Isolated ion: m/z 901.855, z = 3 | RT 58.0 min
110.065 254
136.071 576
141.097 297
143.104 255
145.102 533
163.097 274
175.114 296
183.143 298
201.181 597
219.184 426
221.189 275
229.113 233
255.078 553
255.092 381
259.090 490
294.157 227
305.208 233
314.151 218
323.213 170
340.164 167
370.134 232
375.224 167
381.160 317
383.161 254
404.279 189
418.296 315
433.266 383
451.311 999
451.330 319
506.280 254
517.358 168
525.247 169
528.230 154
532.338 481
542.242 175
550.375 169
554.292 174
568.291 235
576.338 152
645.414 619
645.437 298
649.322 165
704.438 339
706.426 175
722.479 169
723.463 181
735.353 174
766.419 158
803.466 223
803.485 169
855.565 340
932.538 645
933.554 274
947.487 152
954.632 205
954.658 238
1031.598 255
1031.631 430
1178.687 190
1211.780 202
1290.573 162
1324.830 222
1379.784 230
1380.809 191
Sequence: [iTRAQ8plex]-QVLPLVEQLPPLYMDLVK[iTRAQ8plex]
Probability: 90%
Molecular formula: C113[13C]14H211N27[15N]2O32S | Monoisotopic mass: 2702.5906 Da | Neutral mass: 2702.543 Da | Residues the ladder does not order: P4-L5, E7-L9, P10-V17
Ions assigned:
* 433.266 = b1
* 451.311 = y1
* 532.338 = b2
* 645.414 = b3
* 855.565 = b5
* 954.632 = b6
* 1324.830 = b9
* 1379.784 = y9

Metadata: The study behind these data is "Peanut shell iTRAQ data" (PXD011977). Source species: Arachis hypogaea. Experimental condition: run type: fraction series; material: shell; extract: high-pH reversed-phase peptide fraction; itraq channels: mixed treatment conditions. Proteins were digested with trypsin. Spectrometer: TripleTOF 5600.